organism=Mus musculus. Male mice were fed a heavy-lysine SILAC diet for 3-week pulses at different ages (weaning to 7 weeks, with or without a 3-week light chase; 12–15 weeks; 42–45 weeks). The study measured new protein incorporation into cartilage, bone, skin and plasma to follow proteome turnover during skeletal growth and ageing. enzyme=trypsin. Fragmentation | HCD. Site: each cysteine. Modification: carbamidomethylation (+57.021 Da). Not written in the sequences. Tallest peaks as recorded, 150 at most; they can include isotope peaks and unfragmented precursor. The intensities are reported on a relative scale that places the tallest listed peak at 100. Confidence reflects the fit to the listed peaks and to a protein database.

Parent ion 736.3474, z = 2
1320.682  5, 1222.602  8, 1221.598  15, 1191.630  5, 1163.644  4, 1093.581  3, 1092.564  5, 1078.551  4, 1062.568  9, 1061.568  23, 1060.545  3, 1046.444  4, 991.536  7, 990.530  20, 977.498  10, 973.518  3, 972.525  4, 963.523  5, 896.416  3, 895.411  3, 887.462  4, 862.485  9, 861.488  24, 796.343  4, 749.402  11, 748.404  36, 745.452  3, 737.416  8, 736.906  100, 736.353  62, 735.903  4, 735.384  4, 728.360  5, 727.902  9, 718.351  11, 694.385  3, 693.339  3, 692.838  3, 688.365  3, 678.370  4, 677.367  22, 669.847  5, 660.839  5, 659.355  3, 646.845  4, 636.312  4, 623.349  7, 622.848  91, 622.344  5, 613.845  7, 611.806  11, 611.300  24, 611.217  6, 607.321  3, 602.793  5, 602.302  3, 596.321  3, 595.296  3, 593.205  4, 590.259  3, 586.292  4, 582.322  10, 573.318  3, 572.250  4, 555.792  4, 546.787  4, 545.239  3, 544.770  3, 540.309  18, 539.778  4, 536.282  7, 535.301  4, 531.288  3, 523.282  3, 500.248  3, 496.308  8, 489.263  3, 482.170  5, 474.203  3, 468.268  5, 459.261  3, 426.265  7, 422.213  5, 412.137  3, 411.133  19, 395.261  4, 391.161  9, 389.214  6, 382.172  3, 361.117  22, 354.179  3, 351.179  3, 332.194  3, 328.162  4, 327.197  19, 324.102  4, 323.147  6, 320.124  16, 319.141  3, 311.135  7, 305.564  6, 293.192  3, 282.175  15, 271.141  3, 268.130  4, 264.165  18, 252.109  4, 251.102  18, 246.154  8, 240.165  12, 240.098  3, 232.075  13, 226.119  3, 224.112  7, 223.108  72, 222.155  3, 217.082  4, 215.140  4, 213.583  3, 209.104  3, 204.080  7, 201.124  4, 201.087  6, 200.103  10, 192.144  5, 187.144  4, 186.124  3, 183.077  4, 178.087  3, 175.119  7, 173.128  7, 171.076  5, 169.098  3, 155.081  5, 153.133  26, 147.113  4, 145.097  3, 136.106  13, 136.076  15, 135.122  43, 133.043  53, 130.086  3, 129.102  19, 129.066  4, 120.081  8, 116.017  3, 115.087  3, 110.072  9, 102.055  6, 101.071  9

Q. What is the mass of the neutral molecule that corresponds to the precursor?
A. 1470.680 Da, the result of (m/z minus 1.00728) times 2.

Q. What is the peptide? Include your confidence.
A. SYCAEIAHNVSSK(+6) (prob. 99%)

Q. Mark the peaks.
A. 153.13 -> y1 | 240.17 -> y2 | 327.20 -> y3 | 426.27 -> y4 | 540.31 -> y5 | 677.37 -> y6 | 748.40 -> y7 | 861.49 -> y8 | 990.53 -> y9 | 1061.57 -> y10 | 531.29 -> y10(2+) | 1221.60 -> y11 | 611.30 -> y11(2+) | 692.84 -> y12(2+) | 251.10 -> b2 | 411.13 -> b3 | 482.17 -> b4 | 611.22 -> b5 | 1046.44 -> b9 | 135.12 -> y1-H2O | 136.11 -> y1-NH3 | 222.16 -> y2-H2O | 523.28 -> y5-NH3 | 659.36 -> y6-H2O | 972.53 -> y9-H2O | 602.30 -> y11-H2O(2+) | 602.79 -> y11-NH3(2+) | 593.21 -> b5-H2O | 223.11 -> a2 | 736.35 -> p(2+) | 183.08 -> int(AE-H2O) | 201.09 -> int(AE) | 204.08 -> int(CA-CO) | 209.10 -> int(AH) | 224.11 -> int(HN-CO) | 232.08 -> int(CA) | 252.11 -> int(HN) | 323.15 -> int(AHN) | 324.10 -> int(YC) | 351.18 -> int(HNV) | 361.12 -> int(CAE) | 422.21 -> int(AHNV) | 474.20 -> int(CAEI) | 102.06 -> Imm-E | 110.07 -> Imm-H | 133.04 -> Imm-C(cam) | 136.08 -> Imm-Y | 412.14 -> b3 isotope | 611.81 -> y11(2+) isotope | 678.37 -> y6 isotope | 693.34 -> y12(2+) isotope | 749.40 -> y7 isotope | 862.49 -> y8 isotope | 991.54 -> y9 isotope | 1062.57 -> y10 isotope | 1222.60 -> y11 isotope